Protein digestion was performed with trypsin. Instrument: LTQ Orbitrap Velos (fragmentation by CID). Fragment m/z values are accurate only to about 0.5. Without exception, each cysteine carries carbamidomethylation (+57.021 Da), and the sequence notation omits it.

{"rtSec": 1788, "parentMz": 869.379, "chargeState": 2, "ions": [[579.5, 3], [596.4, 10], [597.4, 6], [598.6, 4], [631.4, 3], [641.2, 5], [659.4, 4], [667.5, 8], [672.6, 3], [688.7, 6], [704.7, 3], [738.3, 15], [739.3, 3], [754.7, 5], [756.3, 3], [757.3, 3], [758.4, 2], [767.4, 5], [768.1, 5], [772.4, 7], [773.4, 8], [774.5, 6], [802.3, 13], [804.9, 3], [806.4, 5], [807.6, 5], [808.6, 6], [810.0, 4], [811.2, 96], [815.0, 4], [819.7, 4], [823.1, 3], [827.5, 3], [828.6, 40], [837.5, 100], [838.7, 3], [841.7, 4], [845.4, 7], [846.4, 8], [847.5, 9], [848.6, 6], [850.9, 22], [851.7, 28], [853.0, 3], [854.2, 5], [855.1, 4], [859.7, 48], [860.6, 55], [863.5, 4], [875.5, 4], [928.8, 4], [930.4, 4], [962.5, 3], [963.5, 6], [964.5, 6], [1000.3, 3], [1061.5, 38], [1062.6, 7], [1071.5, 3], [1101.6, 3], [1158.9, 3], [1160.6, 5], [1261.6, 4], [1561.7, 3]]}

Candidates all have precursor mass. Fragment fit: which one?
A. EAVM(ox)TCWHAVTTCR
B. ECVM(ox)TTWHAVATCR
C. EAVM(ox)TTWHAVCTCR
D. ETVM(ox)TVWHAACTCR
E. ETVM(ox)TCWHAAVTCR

ETVM(ox)TVWHAACTCR, choice D.

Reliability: 99%
Annotation: 596.4 is y4, 659.4 is b6-H2O, 667.5 is y5, 738.3 is y6, 739.3 is y6 isotope, 845.4 is b7-H2O, 860.6 is precursor-H2O^2+, 863.5 is b7, 875.5 is y7, 1061.5 is y8, 1062.6 is y8 isotope, 1071.5 is b9, 1160.6 is y9, 1261.6 is y10